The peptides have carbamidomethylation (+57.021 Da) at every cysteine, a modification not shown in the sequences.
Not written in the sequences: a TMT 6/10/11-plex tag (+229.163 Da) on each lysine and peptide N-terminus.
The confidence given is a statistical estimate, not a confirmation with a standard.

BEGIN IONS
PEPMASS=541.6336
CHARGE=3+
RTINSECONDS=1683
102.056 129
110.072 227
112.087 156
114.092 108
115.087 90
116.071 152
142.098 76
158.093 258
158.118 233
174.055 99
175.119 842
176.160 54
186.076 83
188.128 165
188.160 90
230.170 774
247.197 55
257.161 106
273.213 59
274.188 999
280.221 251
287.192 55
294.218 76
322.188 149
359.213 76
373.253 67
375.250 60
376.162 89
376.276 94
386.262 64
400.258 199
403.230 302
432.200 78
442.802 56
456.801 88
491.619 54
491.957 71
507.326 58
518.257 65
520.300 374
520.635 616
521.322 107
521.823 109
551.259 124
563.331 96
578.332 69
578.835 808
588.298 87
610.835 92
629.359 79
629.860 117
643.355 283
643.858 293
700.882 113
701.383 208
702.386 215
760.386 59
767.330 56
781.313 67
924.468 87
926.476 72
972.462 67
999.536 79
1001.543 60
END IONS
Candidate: KM(+15.99)ELEDEVR
Estimated probability: 0.99
Other possibilities: nothing close
Modifications: oxidation on M2
Elemental formula: C63[13C]8H121N15[15N]2O23S
Mass error: +2.4 ppm
Matched intensity: 45%
Bond coverage: 6 of 8
Source protein: Apolipoprotein B-100 (Apob, E9Q414)
Taxon: Mus musculus
Observed mass: 1621.879 Da
Order taken from the database: M2-E3, L4-E5
Ion assignments: 175.119 y1+ | 274.188 y2+ | 403.230 y3+ | 518.257 y4+ | 760.386 y6+ | 294.218 b1++ | 610.835 b6++ | 158.093 y1-NH3+ | 257.161 y2-NH3+ | 972.462 y8-CH4SO+ | 520.300 p-CH4SO+++ | 102.056 E immonium | 112.087 R-NH3 immonium | 230.170 intact tag | 520.635 p-CH4SO+++ iso1

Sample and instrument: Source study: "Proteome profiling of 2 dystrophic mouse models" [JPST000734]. Organism(s): Mus musculus. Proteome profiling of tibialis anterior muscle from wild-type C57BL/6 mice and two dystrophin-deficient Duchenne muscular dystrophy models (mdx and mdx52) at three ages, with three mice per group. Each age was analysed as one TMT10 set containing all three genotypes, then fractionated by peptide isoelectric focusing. Protease: trypsin. These are HCD spectra acquired on Q Exactive.